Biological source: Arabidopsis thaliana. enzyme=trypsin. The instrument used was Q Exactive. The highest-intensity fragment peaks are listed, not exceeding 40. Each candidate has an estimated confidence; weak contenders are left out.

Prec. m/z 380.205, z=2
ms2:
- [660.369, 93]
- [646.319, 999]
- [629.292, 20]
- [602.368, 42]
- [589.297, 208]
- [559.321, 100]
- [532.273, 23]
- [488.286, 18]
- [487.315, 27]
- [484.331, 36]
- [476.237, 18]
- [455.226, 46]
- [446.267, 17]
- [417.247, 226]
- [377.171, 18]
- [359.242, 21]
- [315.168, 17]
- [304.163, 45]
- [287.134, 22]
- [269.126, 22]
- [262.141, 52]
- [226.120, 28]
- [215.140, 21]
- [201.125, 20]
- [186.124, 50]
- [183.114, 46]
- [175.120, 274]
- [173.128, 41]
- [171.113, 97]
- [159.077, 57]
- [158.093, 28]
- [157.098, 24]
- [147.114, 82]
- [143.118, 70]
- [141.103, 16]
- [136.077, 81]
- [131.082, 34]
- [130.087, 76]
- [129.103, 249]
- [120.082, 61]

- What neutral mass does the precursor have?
  That works out to 758.395 Da: (m/z − 1.00728) × 2.

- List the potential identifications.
  1. LGGDLER (confidence 99%)

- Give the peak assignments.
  [(143.12, "a2"), (158.09, "y1-NH3"), (171.11, "b2"), (175.12, "y1"), (287.13, "y2-NH3"), (304.16, "y2"), (417.25, "y3"), (532.27, "y4"), (589.30, "y5"), (629.29, "y6-NH3"), (646.32, "y6")]